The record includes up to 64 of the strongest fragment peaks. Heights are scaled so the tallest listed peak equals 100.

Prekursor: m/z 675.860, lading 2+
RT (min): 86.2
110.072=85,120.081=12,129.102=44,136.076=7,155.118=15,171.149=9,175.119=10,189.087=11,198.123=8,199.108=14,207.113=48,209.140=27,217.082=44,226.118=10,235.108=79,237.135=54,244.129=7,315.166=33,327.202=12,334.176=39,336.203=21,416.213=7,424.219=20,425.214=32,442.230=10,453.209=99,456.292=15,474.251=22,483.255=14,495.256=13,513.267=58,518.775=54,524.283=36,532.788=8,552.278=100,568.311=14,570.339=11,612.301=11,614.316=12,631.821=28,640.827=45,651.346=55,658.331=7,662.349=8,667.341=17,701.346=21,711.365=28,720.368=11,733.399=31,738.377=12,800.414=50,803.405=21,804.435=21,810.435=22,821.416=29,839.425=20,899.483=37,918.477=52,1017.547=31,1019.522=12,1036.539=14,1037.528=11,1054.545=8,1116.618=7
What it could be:
* SFVVNAYNPIAR - 99%
Elemental formula: C62H95N17O17; Bond coverage: 8 of 11; Source protein: Alpha-mannosidase (NEMVEDRAFT_v1g244860, A7SFA1); Organism: Nematostella vectensis; Measured neutral mass: 1349.705 Da
Assigned peaks:
- y1, 175.119
- y4, 456.292
- y5, 570.339
- y6, 733.399
- y7, 804.435
- y8, 918.477
- y9, 1017.547
- y10, 1116.618
- b2, 235.108
- b3, 334.176
- a2, 207.113
- imm. F, 120.081
- imm. Y, 136.076

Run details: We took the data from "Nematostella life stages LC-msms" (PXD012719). Organism: Nematostella vectensis. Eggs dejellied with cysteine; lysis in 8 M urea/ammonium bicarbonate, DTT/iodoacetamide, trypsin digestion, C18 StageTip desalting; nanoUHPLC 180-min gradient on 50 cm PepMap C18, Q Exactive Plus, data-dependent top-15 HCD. The protease used was trypsin. The method of fragmentation was HCD.